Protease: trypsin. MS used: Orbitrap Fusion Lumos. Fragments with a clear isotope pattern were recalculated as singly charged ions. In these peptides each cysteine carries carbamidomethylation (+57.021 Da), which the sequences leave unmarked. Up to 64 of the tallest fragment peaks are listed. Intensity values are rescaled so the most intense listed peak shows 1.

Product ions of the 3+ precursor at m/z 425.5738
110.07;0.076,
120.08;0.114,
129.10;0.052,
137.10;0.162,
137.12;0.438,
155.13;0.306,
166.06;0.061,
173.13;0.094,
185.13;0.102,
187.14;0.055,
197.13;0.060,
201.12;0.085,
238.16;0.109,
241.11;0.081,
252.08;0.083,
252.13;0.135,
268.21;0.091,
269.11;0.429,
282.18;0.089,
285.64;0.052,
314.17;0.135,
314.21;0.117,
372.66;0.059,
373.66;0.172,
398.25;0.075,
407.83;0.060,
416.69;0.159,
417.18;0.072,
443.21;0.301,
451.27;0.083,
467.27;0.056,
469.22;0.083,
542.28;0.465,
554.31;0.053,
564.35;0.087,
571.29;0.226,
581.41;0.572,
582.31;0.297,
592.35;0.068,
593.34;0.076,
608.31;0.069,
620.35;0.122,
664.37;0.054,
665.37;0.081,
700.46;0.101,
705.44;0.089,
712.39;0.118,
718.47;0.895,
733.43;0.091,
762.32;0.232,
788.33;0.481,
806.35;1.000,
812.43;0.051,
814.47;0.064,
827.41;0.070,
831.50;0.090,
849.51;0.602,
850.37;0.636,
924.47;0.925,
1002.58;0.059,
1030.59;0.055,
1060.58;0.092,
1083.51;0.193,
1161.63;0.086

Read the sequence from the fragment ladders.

In neutral form, the 3+ precursor at m/z 425.5738 has a mass of 1273.700 Da.

Stepping through the y ions from the C-terminus, beginning from water plus a proton (19.018):
y1 185.13: +166.11 = R(+10.01)
y2 314.17: +129.04 = E
y3 443.21: +129.04 = E
y4 542.28: +99.07 = V
y6 712.39: +170.11 = maybe A + V, or G + L/I; order not shown
y7 827.41: +115.02 = D
y8 924.47: +97.06 = P
y9 1060.58: +136.11 = K(+8.01)
y10 1161.63: +101.05 = T
Mass difference, last y ion to MH+: 113.08 = L/I

Starting from a proton (1.007), the b series reads from the N-terminus:
b ion 620.35: +619.34 = unidentified residues
b ion 733.43: +113.08 = L/I

From b 620.35, y 712.39 and the neutral mass: 57.03 = G

Matched to ITK[+8.0142]PDGIVEER[+10.0083], 1273.700 Da calc. The steps do not tell L from I, so the letters chosen there are not shown by the ladders.

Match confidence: 99%
Marked peaks: 185.13 (y1); 187.14 (a2); 197.13 (b2-H2O); 314.17 (y2); 443.21 (y3); 542.28 (y4); 592.35 (a6); 620.35 (b6); 705.44 (a7); 712.39 (y6); 733.43 (b7); 827.41 (y7); 924.47 (y8); 1060.58 (y9); 1161.63 (y10)